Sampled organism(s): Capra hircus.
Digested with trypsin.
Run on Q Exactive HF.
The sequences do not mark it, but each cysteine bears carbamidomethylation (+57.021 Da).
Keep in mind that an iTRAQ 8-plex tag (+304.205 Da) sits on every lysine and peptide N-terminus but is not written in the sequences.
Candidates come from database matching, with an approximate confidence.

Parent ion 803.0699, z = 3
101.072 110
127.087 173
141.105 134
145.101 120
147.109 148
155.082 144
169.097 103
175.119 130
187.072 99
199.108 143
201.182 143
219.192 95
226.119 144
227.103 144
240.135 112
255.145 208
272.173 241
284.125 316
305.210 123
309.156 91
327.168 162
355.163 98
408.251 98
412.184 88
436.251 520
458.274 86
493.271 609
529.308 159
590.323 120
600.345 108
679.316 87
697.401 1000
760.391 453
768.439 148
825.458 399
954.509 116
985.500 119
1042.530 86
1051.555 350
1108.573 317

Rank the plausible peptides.
MGPP(ox)GPQGEQGPEGAPAASVPR (prob. 98%)

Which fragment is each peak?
{"imm Q": 101.07, "int GP-CO": 127.09, "int GP": 155.08, "int AP": 169.10, "y1": 175.12, "int GE": 187.07, "int PE-CO": 199.11, "int PQ": 226.12, "int PE": 227.10, "int APA": 240.14, "y2-NH3": 255.15, "y2": 272.17, "int GPE": 284.13, "whole tag": 305.21, "int PAAS": 327.17, "int PEGA": 355.16, "a1": 408.25, "int PQGE": 412.18, "b1": 436.25, "y4": 458.27, "b2": 493.27, "y5": 529.31, "b3": 590.32, "y6": 600.35, "y7": 697.40, "b5": 760.39, "y8": 768.44, "y9": 825.46, "y10": 954.51, "b7": 985.50, "b8": 1042.53, "y11": 1051.56, "y12": 1108.57}

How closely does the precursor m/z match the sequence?
The error is -1.1 ppm relative to the theoretical m/z of 803.0708.

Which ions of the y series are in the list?
y1, y2, y4, y5, y6, y7, y8, y9, y10, y11 and y12.

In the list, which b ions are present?
b1, b2, b3, b5, b7 and b8.